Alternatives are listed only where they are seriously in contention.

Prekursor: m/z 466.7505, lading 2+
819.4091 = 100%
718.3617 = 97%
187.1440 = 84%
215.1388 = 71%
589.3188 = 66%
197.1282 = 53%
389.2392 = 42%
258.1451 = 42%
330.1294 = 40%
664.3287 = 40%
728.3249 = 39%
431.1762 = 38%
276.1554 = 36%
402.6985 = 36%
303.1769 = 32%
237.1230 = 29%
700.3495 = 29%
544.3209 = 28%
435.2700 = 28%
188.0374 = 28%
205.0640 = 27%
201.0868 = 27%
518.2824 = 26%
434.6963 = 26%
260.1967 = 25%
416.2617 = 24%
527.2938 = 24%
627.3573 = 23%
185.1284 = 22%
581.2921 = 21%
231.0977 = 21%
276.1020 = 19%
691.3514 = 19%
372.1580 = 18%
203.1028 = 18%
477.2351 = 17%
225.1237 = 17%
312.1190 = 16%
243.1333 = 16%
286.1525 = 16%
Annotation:
mz,ion
276.1554,y2
389.2392,y3
518.2824,y4
589.3188,y5
718.3617,y6
819.4091,y7
215.1388,b2
258.1451,y2-H2O
700.3495,y6-H2O
197.1282,b2-H2O
187.1440,a2
201.0868,internal EA
203.1028,internal TE-CO
225.1237,internal EI-H2O
231.0977,internal TE
243.1333,internal EI
312.1190,internal EAE-H2O
330.1294,internal EAE
431.1762,internal TEAE
Sequence: LTEAEIEK
Certainty: near certain
PTMs: none | Chemical formula: C40H69N9O16 | Monoisotopic mass: 931.4862 Da | Error: +0.2 ppm | Matched intensity: 61% | Cleavages seen: 6 of 7 | Source protein: Chaperone protein DnaK (dnaK, Q8KEP3) | Protein positions: 500-507 | Protein's organism: Chlorobaculum tepidum | Measured neutral mass: 931.486 Da | Order taken from the database: E7-K8

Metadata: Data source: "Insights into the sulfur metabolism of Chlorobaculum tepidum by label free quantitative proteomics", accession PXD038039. The sample originates from Chlorobaculum tepidum TLS. The sample: material: whole cell lysate; time: 40 hours post incubation. Protein digestion was performed with trypsin. Fragmentation: HCD.